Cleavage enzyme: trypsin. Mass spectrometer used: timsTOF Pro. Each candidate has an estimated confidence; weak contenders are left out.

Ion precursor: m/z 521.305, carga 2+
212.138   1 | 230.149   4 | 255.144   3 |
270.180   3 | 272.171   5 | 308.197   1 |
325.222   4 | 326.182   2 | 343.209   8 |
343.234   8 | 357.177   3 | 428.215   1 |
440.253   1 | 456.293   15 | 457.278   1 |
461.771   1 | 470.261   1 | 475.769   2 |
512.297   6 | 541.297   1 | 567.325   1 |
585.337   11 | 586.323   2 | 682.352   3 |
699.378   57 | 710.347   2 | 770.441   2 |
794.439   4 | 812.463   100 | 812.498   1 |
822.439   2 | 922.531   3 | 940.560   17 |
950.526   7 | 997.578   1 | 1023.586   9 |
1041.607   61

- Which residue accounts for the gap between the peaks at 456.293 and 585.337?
  Difference 129.044, in line with glutamate (E) (residue mass 129.043).

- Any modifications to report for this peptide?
  No, none.

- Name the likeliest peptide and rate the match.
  {"TKLNELAPR": "99%"}

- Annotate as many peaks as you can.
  [(212.138, "b2-H2O"), (230.149, "b2"), (255.144, "y2-NH3"), (272.171, "y2"), (325.222, "b3-H2O"), (326.182, "y3-NH3"), (343.209, "y3"), (343.234, "b3"), (357.177, "int(LNE)"), (428.215, "int(NELA)"), (440.253, "b4-NH3"), (456.293, "y4"), (457.278, "b4"), (470.261, "int(LNEL)"), (512.297, "precursor-H2O++"), (567.325, "y5-H2O"), (585.337, "y5"), (586.323, "b5"), (682.352, "y6-NH3"), (699.378, "y6"), (770.441, "b7"), (812.463, "y7"), (940.560, "y8"), (1041.607, "precursor")]

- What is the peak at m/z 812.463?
  m/z 812.463 is assigned as y7, that is, the last 7 residues (LNELAPR), charge 1+.